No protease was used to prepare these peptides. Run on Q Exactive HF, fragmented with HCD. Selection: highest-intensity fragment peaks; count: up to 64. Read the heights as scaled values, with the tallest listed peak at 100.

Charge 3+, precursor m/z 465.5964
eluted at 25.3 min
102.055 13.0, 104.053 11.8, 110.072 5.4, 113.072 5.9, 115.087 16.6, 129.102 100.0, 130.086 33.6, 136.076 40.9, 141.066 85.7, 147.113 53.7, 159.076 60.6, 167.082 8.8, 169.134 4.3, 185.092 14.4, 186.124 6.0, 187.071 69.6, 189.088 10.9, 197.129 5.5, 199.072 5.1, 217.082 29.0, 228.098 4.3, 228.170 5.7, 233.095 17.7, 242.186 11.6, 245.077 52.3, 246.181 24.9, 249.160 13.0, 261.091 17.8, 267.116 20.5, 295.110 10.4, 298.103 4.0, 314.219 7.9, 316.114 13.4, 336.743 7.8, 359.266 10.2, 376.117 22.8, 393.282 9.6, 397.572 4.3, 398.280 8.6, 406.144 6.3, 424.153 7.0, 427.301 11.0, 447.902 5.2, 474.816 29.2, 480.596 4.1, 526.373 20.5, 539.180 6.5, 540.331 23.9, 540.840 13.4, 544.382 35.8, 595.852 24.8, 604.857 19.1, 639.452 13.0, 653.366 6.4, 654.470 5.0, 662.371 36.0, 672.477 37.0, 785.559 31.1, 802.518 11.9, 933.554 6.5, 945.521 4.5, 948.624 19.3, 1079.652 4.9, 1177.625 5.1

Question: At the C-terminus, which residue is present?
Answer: K (lysine).

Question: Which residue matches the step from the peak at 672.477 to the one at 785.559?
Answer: The observed gap, 113.082, agrees with the residue mass of leucine or isoleucine (L/I), 113.084.

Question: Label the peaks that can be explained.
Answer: 147.113 [y1 +K], 246.181 [y2 +V], 359.266 [y3 +L], 544.382 [y5 +GK], 672.477 [y6 +K], 336.743 [y6++], 785.559 [y7 +L], 393.282 [y7++], 948.624 [y8 +Y], 474.816 [y8++], 540.331 [y9++ +M], 604.857 [y10++ +E], 662.371 [y11++ +D], 187.071 [b2 +AD], 316.114 [b3 +E], 129.102 [y1-H2O], 130.086 [y1-NH3], 228.170 [y2-H2O], 595.852 [y10-H2O++], 653.366 [y11-H2O++], 298.103 [b3-H2O], 159.076 [a2], 186.124 [KG internal], 217.082 [DE-CO internal], 233.095 [EM-CO internal], 242.186 [LK internal], 245.077 [DE internal], 261.091 [EM internal], 267.116 [MY-CO internal], 295.110 [MY internal], 314.219 [KGK internal], 376.117 [DEM internal], 406.144 [EMY-H2O internal], 424.153 [EMY internal], 427.301 [LKGK internal], 539.180 [DEMY internal], 102.055 [imm(E)], 104.053 [imm(M)], 136.076 [imm(Y)]

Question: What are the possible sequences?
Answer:
#1 ADEMYLKGKLVK | 99%